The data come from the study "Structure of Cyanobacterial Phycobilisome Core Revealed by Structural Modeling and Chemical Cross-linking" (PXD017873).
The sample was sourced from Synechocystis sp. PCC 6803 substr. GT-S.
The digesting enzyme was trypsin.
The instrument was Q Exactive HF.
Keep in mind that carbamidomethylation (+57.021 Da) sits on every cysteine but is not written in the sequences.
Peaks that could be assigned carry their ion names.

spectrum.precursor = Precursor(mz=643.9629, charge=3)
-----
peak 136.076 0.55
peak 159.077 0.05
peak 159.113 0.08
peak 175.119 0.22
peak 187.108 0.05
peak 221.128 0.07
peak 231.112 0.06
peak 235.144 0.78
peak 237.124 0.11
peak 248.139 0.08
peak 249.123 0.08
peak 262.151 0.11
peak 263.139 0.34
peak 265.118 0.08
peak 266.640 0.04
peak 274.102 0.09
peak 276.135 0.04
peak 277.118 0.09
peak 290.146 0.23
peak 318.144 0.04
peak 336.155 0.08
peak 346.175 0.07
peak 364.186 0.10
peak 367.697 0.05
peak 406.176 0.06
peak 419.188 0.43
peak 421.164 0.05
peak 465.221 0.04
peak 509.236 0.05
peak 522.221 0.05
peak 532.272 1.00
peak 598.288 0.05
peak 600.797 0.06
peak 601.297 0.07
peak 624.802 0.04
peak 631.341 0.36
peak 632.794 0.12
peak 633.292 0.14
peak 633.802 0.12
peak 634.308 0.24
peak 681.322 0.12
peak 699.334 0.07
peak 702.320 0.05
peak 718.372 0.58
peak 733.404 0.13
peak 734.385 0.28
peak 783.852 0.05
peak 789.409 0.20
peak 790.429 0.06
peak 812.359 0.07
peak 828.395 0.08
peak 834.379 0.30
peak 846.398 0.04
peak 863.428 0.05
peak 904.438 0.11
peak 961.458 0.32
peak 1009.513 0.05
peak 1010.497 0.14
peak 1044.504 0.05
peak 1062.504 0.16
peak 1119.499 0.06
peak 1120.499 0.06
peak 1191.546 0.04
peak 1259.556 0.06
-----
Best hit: no reliable match
Measured neutral mass: 1928.867 Da